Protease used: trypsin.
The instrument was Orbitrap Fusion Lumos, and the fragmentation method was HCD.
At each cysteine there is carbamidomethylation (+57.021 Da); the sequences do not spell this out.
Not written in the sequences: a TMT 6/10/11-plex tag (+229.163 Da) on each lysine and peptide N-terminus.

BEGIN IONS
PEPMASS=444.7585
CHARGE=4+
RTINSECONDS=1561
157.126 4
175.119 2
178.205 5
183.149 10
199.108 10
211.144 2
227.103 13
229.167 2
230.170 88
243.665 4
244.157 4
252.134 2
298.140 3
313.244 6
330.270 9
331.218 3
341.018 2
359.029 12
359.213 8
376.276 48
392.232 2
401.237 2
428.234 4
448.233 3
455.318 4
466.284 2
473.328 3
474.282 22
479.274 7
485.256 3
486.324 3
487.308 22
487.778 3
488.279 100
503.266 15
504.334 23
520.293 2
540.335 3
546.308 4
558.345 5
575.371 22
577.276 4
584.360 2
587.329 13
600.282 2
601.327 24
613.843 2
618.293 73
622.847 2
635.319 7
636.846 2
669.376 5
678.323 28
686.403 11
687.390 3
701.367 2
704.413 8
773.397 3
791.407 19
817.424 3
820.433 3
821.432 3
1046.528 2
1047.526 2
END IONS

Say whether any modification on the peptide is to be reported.
No, none.

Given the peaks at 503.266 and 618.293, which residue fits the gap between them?
With a residue mass of 115.027, aspartate (D) matches the gap of 115.027.

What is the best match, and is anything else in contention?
{"ESGDKPEAQK": 0.99}

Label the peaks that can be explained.
- 376.276: y(1)
- 504.334: y(2)
- 575.371: y(3)
- 704.413: y(4)
- 401.237: y(5) 2+
- 359.213: b(1)
- 503.266: b(3)
- 618.293: b(4)
- 488.279: b(5) 2+
- 601.327: b(7) 2+
- 636.846: b(8) 2+
- 486.324: y(2)-H2O
- 487.308: y(2)-NH3
- 244.157: y(2)-NH3 2+
- 558.345: y(3)-NH3
- 686.403: y(4)-H2O
- 687.390: y(4)-NH3
- 392.232: y(5)-H2O 2+
- 428.234: b(2)-H2O
- 485.256: b(3)-H2O
- 600.282: b(4)-H2O
- 479.274: b(5)-H2O 2+
- 331.218: a(1)
- 199.108: int(PE-CO)
- 227.103: int(PE)
- 298.140: int(PEA)
- 455.318: int(KP)
- 584.360: int(KPE)
- 230.170: cleaved tag